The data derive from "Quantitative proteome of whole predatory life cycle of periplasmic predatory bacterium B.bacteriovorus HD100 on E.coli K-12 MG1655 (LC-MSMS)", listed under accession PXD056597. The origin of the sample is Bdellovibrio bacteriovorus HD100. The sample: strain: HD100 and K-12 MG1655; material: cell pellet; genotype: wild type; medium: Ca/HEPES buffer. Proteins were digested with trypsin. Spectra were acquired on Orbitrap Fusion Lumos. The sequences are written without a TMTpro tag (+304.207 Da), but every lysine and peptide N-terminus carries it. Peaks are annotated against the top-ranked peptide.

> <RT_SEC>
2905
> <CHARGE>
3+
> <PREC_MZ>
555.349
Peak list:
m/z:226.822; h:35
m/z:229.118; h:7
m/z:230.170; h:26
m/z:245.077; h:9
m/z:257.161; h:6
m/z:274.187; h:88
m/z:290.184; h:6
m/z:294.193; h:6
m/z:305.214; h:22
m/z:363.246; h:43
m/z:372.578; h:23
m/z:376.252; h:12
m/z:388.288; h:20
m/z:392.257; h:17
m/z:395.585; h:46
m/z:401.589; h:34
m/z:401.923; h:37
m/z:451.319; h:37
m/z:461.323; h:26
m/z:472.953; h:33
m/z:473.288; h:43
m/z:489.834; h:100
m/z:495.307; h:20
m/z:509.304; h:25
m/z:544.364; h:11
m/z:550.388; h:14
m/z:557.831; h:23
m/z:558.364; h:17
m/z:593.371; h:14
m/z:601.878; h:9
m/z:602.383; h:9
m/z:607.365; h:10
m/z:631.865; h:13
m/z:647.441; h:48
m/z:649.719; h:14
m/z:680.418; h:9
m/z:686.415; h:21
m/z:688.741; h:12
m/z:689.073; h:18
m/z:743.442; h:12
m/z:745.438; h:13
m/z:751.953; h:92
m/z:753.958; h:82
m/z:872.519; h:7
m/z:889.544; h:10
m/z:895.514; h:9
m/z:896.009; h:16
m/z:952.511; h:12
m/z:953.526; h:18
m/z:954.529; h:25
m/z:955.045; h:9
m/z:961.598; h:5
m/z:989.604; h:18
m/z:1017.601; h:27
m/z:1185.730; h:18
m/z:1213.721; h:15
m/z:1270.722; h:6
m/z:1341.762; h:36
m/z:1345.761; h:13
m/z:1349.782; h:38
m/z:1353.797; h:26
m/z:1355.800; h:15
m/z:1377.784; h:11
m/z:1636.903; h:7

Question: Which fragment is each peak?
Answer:
* 451.319 = y1
* 550.388 = y2
* 647.441 = y3
* 961.598 = y6
* 889.544 = b5
* 1017.601 = b6
* 509.304 = b6^2
* 557.831 = b7^2
* 1213.721 = b8
* 607.365 = b8^2
* 686.415 = b3-NH3
* 872.519 = b5-NH3
* 989.604 = a6
* 1185.730 = a8
* 305.214 = whole tag

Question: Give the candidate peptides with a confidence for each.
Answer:
* LREVSQPVK, near certain

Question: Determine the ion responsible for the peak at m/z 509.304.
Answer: Peak at m/z 509.304, assigned b6^2: the first 6 residues (LREVSQ), charge 2+.

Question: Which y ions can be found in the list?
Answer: y1, y2, y3 and y6.

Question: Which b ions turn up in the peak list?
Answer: b5, b6, b7 and b8.